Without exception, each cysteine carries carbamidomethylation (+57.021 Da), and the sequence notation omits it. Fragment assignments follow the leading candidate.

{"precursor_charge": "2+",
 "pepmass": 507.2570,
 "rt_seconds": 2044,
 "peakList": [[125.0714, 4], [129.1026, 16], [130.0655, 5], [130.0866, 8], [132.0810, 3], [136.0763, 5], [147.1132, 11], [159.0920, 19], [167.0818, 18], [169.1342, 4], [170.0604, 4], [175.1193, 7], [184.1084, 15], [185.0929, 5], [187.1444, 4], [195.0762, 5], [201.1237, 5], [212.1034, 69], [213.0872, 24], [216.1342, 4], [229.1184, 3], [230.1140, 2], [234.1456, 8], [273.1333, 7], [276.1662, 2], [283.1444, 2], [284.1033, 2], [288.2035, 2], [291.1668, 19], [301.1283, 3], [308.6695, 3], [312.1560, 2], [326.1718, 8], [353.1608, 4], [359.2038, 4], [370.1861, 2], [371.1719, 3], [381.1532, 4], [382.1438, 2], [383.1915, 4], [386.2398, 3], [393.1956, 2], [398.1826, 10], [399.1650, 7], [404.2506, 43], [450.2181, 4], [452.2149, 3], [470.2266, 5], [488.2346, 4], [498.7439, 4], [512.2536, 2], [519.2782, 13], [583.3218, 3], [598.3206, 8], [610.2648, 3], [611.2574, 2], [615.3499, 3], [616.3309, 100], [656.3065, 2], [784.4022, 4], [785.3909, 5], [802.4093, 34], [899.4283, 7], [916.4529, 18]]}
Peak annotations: 147.1132 [y1] | 234.1456 [y2] | 291.1668 [y3] | 404.2506 [y4] | 519.2782 [y5] | 616.3309 [y6] | 308.6695 [y6²⁺] | 802.4093 [y7] | 916.4529 [y8] | 212.1034 [b2] | 398.1826 [b3] | 610.2648 [b5] | 129.1026 [y1-H2O] | 130.0866 [y1-NH3] | 216.1342 [y2-H2O] | 386.2398 [y4-H2O] | 598.3206 [y6-H2O] | 784.4022 [y7-H2O] | 785.3909 [y7-NH3] | 393.1956 [y7-NH3²⁺] | 899.4283 [y8-NH3] | 450.2181 [y8-NH3²⁺] | 195.0762 [b2-NH3] | 381.1532 [b3-NH3] | 184.1084 [a2] | 370.1861 [a3] | 498.7439 [precursor-NH3²⁺] | 185.0929 [internal-PD-CO] | 201.1237 [internal-DL-CO] | 213.0872 [internal-PD] | 229.1184 [internal-DL] | 273.1333 [internal-NW-CO] | 301.1283 [internal-NW] | 326.1718 [internal-PDL] | 383.1915 [internal-PDLG] | 399.1650 [internal-WPD] | 470.2266 [internal-PDLGS] | 512.2536 [internal-WPDL] | 159.0920 [W immonium]
Leading candidate: PNWPDLGSK, 0.99
Modifications: none; Formula: C46H68N12O14; Backbone bonds with an ion: 8 of 8; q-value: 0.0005; Taxon: Homo sapiens

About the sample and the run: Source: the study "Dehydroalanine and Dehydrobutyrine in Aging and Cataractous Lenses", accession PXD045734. The sample under study is from Homo sapiens. Protease for the digest: trypsin. Fragmentation was carried out by HCD, with Q Exactive as the instrument.